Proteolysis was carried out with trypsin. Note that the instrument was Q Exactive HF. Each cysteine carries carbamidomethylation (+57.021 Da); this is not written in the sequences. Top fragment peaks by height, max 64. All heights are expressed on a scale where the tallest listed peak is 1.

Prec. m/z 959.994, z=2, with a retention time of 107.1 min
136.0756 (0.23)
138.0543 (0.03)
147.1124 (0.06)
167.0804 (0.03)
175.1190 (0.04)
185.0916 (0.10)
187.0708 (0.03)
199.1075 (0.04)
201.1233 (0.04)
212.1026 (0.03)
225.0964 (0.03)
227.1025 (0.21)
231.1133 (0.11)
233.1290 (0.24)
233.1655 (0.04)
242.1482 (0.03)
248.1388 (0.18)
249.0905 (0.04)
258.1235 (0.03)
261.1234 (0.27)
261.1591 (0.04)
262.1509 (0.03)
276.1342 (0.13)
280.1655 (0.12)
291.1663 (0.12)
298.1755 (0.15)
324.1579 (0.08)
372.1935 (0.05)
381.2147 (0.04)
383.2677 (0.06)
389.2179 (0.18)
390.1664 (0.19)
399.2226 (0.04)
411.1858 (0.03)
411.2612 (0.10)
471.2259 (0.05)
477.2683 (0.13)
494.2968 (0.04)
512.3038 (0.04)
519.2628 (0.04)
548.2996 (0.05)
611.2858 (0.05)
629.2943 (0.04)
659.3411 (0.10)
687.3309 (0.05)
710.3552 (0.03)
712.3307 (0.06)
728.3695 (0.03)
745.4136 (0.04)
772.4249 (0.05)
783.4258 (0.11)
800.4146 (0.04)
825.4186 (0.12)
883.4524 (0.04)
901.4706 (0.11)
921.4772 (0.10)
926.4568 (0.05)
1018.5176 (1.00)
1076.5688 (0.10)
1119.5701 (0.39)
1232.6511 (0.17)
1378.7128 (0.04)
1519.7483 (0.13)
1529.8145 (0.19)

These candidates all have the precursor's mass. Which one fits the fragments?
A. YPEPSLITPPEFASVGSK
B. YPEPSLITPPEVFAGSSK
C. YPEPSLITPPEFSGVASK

A, that is, YPEPSLITPPEFASVGSK. Matched b and y ions per candidate: 14 for A, 11 for B and 12 for C.

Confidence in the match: confident
Ions assigned: 1018.5176: y10; 1119.5701: y11; 261.1234: b2; 233.1290: a2; 136.0756: imm. Y; 227.1025: internal PE; 1529.8145: y15; 390.1664: b3; 1232.6511: y12; 298.1755: internal PSL; 477.2683: y5; 291.1663: y3; 280.1655: internal PSL-H2O; 901.4706: b8; 921.4772: y9; 411.2612: internal PSLI; 185.0916: internal PS; 659.3411: a6; 324.1579: internal PEP; 147.1124: y1; 687.3309: b6; 548.2996: y6; 471.2259: internal PPEF; 772.4249: a7; 883.4524: b8-H2O; 512.3038: internal PSLIT; 201.1233: internal SL; 199.1075: internal TP; 629.2943: internal PPEFAS; 800.4146: b7; 167.0804: internal PS-H2O; 411.1858: internal PEPS